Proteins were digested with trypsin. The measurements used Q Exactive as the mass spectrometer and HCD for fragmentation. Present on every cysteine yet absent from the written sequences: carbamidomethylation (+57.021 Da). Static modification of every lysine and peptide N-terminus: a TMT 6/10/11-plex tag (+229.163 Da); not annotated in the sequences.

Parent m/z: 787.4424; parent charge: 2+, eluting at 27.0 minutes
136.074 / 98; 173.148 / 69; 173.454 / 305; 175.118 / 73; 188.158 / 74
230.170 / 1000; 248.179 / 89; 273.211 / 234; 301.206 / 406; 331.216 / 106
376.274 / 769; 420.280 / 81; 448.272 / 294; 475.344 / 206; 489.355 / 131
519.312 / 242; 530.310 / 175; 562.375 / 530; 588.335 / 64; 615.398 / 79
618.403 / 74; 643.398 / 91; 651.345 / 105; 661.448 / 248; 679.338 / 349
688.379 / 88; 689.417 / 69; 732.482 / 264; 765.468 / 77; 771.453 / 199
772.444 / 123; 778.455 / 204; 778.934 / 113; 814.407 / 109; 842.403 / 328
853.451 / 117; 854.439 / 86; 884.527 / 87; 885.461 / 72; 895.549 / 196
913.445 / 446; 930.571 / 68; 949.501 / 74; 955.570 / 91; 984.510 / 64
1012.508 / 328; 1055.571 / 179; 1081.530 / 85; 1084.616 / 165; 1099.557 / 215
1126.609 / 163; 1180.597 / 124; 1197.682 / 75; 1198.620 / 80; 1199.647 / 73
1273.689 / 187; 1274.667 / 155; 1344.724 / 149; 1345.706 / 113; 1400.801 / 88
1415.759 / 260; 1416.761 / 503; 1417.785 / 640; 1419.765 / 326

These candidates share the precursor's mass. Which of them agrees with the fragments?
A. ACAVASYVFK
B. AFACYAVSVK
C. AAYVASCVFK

Candidate B, AFACYAVSVK. Match counts for b and y ions: 4 for A, 18 for B and 4 for C.

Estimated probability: 99%
Fragment ions: 230.170 (whole tag), 376.274 (y1), 562.375 (y3), 913.445 (b6), 301.206 (b1), 679.338 (b4), 842.403 (b5), 1012.508 (b7), 448.272 (b2), 732.482 (y5), 661.448 (y4), 519.312 (b3), 273.211 (a1), 1099.557 (b8), 475.344 (y2), 895.549 (y6), 1273.689 (y9), 1055.571 (y7), 1126.609 (y8), 1180.597 (b9-H2O), 778.934 (precursor-NH3^2), 814.407 (a5), 651.345 (a4), 136.074 (Imm-Y), 1081.530 (b8-H2O), 420.280 (a2), 1198.620 (b9), 984.510 (a7)
Further peaks fit a co-eluting peptide: TAQLQLAEIK/2 at m/z 786.99, with 489.355 (y2), 530.310 (b3), 618.403 (y3), 643.398 (b4), 771.453 (b5), 955.570 (b7), 1084.616 (b8)